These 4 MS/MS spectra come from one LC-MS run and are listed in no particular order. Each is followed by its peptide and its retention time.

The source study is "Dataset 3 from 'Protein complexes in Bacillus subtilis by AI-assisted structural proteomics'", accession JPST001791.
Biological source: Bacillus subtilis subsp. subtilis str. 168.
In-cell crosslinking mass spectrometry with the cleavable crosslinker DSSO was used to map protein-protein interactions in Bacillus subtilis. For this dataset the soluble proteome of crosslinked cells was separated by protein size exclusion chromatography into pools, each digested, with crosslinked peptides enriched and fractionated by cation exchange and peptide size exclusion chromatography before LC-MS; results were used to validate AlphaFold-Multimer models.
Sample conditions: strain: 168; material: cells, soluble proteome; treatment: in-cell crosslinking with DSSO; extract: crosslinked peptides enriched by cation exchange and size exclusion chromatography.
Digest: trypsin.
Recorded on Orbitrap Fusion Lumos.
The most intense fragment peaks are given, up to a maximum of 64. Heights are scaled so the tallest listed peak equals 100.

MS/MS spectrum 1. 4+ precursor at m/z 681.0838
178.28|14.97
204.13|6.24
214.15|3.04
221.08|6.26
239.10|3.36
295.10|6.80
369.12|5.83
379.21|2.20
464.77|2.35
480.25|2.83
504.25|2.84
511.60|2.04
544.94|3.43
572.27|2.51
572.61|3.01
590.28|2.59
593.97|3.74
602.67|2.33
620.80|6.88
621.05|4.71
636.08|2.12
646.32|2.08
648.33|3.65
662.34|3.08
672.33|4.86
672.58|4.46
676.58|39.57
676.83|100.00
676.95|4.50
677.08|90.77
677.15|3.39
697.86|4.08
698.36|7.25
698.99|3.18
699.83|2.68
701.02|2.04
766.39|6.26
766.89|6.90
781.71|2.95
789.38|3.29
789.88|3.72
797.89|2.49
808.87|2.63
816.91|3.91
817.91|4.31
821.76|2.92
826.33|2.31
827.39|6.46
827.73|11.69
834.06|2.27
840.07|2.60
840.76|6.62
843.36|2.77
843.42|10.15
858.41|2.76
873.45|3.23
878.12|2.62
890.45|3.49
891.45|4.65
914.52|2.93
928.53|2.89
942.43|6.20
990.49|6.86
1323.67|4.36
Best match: QLHDEGYVFTHAPVHFYSIFEGK (99%)
Explained peaks:
178.28|14.97 unassigned
204.13|6.24 y2
214.15|3.04 a2
221.08|6.26 unassigned
239.10|3.36 unassigned
295.10|6.80 unassigned
369.12|5.83 unassigned
379.21|2.20 b3
464.77|2.35 unassigned
480.25|2.83 y4
504.25|2.84 unassigned
511.60|2.04 unassigned
544.94|3.43 y14³⁺
572.27|2.51 unassigned
572.61|3.01 unassigned
590.28|2.59 unassigned
593.97|3.74 y15³⁺
602.67|2.33 unassigned
620.80|6.88 y21⁴⁺
621.05|4.71 y21⁴⁺ isotope
636.08|2.12 unassigned
646.32|2.08 unassigned
648.33|3.65 unassigned
662.34|3.08 y11²⁺
672.33|4.86 unassigned
672.58|4.46 unassigned
676.58|39.57 prec-H2O⁴⁺
676.83|100.00 prec-NH3⁴⁺
676.95|4.50 unassigned
677.08|90.77 prec-NH3⁴⁺ isotope
677.15|3.39 unassigned
697.86|4.08 y12²⁺
698.36|7.25 unassigned
698.99|3.18 unassigned
699.83|2.68 b12²⁺
701.02|2.04 unassigned
766.39|6.26 y13²⁺
766.89|6.90 y13²⁺ isotope
781.71|2.95 y20³⁺
789.38|3.29 b14-NH3²⁺
789.88|3.72 b14-NH3²⁺ isotope
797.89|2.49 b14²⁺
808.87|2.63 unassigned
816.91|3.91 y14²⁺
817.91|4.31 unassigned
821.76|2.92 unassigned
826.33|2.31 b7-NH3
827.39|6.46 y21³⁺
827.73|11.69 y21³⁺ isotope
834.06|2.27 unassigned
840.07|2.60 b21³⁺
840.76|6.62 unassigned
843.36|2.77 b7
843.42|10.15 y7
858.41|2.76 unassigned
873.45|3.23 unassigned
878.12|2.62 unassigned
890.45|3.49 y15²⁺
891.45|4.65 unassigned
914.52|2.93 unassigned
928.53|2.89 unassigned
942.43|6.20 b8
990.49|6.86 y8
1323.67|4.36 y11
Recorded at 59.8 min

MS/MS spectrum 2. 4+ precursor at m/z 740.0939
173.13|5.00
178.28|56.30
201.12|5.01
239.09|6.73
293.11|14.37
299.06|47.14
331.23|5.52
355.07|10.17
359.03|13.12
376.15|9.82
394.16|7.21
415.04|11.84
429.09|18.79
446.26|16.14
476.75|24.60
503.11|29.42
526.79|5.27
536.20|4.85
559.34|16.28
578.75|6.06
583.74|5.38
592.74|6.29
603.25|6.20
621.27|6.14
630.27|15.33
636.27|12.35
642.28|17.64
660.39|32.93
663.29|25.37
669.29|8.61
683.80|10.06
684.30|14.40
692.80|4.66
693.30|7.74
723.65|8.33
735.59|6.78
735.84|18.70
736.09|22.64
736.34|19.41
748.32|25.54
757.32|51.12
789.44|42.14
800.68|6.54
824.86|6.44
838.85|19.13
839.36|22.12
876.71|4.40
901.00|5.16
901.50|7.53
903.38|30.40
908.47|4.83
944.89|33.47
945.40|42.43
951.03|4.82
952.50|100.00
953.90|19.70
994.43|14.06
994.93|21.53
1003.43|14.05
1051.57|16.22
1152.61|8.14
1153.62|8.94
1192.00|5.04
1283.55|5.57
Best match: AYNHDMHDSLVTEYETVYETLDALK (99%)
Explained peaks:
173.13|5.00 internal SL-CO
178.28|56.30 unassigned
201.12|5.01 internal SL
239.09|6.73 unassigned
293.11|14.37 internal EY
299.06|47.14 unassigned
331.23|5.52 y3
355.07|10.17 unassigned
359.03|13.12 unassigned
376.15|9.82 internal TEY-H2O
394.16|7.21 internal TEY
415.04|11.84 unassigned
429.09|18.79 unassigned
446.26|16.14 y4
476.75|24.60 y8²⁺
503.11|29.42 unassigned
526.79|5.27 unassigned
536.20|4.85 b9²⁺
559.34|16.28 y5
578.75|6.06 unassigned
583.74|5.38 b10-H2O²⁺
592.74|6.29 b10²⁺
603.25|6.20 unassigned
621.27|6.14 unassigned
630.27|15.33 unassigned
636.27|12.35 b16³⁺
642.28|17.64 b11²⁺
660.39|32.93 y6
663.29|25.37 unassigned
669.29|8.61 b17³⁺
683.80|10.06 b12-H2O²⁺
684.30|14.40 b12-H2O²⁺ isotope
692.80|4.66 b12²⁺
693.30|7.74 b12²⁺ isotope
723.65|8.33 b18³⁺
735.59|6.78 prec-H2O⁴⁺
735.84|18.70 prec-NH3⁴⁺
736.09|22.64 prec-NH3⁴⁺ isotope
736.34|19.41 prec-NH3⁴⁺ 2nd isotope
748.32|25.54 b13-H2O²⁺
757.32|51.12 b13²⁺
789.44|42.14 y7
800.68|6.54 unassigned
824.86|6.44 unassigned
838.85|19.13 b14²⁺
839.36|22.12 b14²⁺ isotope
876.71|4.40 unassigned
901.00|5.16 unassigned
901.50|7.53 unassigned
903.38|30.40 b15²⁺
908.47|4.83 unassigned
944.89|33.47 b16-H2O²⁺
945.40|42.43 b16-H2O²⁺ isotope
951.03|4.82 unassigned
952.50|100.00 y8
953.90|19.70 b16²⁺
994.43|14.06 b17-H2O²⁺
994.93|21.53 b17-H2O²⁺ isotope
1003.43|14.05 b17²⁺
1051.57|16.22 y9
1152.61|8.14 y10
1153.62|8.94 y10 isotope
1192.00|5.04 unassigned
1283.55|5.57 b11
Recorded at 82.2 min

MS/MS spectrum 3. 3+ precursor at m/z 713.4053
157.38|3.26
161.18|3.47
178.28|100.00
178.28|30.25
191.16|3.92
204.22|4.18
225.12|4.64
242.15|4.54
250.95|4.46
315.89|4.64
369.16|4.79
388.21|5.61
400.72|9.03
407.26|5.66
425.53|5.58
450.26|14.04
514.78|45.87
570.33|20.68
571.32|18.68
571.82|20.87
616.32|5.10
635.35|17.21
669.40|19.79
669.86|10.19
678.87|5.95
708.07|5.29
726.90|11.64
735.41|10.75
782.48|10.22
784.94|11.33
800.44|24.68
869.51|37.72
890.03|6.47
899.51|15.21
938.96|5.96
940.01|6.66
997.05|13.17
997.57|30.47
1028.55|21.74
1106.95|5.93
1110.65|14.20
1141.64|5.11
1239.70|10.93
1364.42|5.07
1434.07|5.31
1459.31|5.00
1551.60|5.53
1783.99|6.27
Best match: IHHIDLAVELQSLVYFLK (99%)
Explained peaks:
157.38|3.26 unassigned
161.18|3.47 unassigned
178.28|100.00 unassigned
178.28|30.25 unassigned
191.16|3.92 unassigned
204.22|4.18 unassigned
225.12|4.64 unassigned
242.15|4.54 internal LQ
250.95|4.46 unassigned
315.89|4.64 unassigned
369.16|4.79 unassigned
388.21|5.61 b3
400.72|9.03 b7²⁺
407.26|5.66 y3
425.53|5.58 unassigned
450.26|14.04 b8²⁺
514.78|45.87 b9²⁺
570.33|20.68 y4
571.32|18.68 b10²⁺
571.82|20.87 b10²⁺ isotope
616.32|5.10 b5
635.35|17.21 b11²⁺
669.40|19.79 y5
669.86|10.19 b12-H2O²⁺
678.87|5.95 b12²⁺
708.07|5.29 unassigned
726.90|11.64 unassigned
735.41|10.75 b13²⁺
782.48|10.22 y6
784.94|11.33 b14²⁺
800.44|24.68 b7
869.51|37.72 y7
890.03|6.47 unassigned
899.51|15.21 b8
938.96|5.96 unassigned
940.01|6.66 b16²⁺
997.05|13.17 unassigned
997.57|30.47 y8
1028.55|21.74 b9
1106.95|5.93 unassigned
1110.65|14.20 y9
1141.64|5.11 b10
1239.70|10.93 y10
1364.42|5.07 unassigned
1434.07|5.31 unassigned
1459.31|5.00 unassigned
1551.60|5.53 unassigned
1783.99|6.27 unassigned
Recorded at 90.1 min

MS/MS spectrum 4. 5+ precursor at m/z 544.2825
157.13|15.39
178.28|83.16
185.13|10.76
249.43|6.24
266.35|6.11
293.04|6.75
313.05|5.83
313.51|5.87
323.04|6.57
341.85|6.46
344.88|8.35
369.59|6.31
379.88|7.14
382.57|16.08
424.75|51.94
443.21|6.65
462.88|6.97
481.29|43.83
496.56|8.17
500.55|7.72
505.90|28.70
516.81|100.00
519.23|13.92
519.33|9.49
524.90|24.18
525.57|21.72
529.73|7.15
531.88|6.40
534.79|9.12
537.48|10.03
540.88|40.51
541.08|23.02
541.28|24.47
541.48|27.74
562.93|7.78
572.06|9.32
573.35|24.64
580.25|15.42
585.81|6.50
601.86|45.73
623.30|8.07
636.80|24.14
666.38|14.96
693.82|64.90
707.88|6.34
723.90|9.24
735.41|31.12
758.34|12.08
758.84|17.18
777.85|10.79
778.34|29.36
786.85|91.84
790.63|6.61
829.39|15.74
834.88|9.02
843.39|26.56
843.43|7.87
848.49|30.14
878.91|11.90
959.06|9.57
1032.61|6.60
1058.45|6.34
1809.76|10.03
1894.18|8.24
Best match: TEEERFHETLNEGLAILSEMIKK (99%)
Explained peaks:
157.13|15.39 internal LA-CO
178.28|83.16 unassigned
185.13|10.76 internal LA
249.43|6.24 unassigned
266.35|6.11 unassigned
293.04|6.75 unassigned
313.05|5.83 unassigned
313.51|5.87 unassigned
323.04|6.57 unassigned
341.85|6.46 unassigned
344.88|8.35 y9³⁺
369.59|6.31 unassigned
379.88|7.14 unassigned
382.57|16.08 y10³⁺
424.75|51.94 y7²⁺
443.21|6.65 unassigned
462.88|6.97 b11³⁺
481.29|43.83 y8²⁺
496.56|8.17 unassigned
500.55|7.72 unassigned
505.90|28.70 b12³⁺
516.81|100.00 y9²⁺
519.23|13.92 unassigned
519.33|9.49 y4
524.90|24.18 b13³⁺
525.57|21.72 unassigned
529.73|7.15 b8²⁺
531.88|6.40 unassigned
534.79|9.12 unassigned
537.48|10.03 unassigned
540.88|40.51 prec-NH3⁵⁺
541.08|23.02 prec-NH3⁵⁺ isotope
541.28|24.47 prec-NH3⁵⁺ 2nd isotope
541.48|27.74 prec-NH3⁵⁺ 3rd isotope
562.93|7.78 unassigned
572.06|9.32 unassigned
573.35|24.64 y10²⁺
580.25|15.42 b9²⁺
585.81|6.50 unassigned
601.86|45.73 y11²⁺
623.30|8.07 unassigned
636.80|24.14 b10²⁺
666.38|14.96 y12²⁺
693.82|64.90 b11²⁺
707.88|6.34 unassigned
723.90|9.24 unassigned
735.41|31.12 y6
758.34|12.08 b12²⁺
758.84|17.18 b12²⁺ isotope
777.85|10.79 b13-H2O²⁺
778.34|29.36 b13-NH3²⁺
786.85|91.84 b13²⁺
790.63|6.61 unassigned
829.39|15.74 unassigned
834.88|9.02 b14-NH3²⁺
843.39|26.56 b14²⁺
843.43|7.87 unassigned
848.49|30.14 y7
878.91|11.90 b15²⁺
959.06|9.57 unassigned
1032.61|6.60 y9
1058.45|6.34 b8
1809.76|10.03 unassigned
1894.18|8.24 unassigned
Recorded at 84.4 min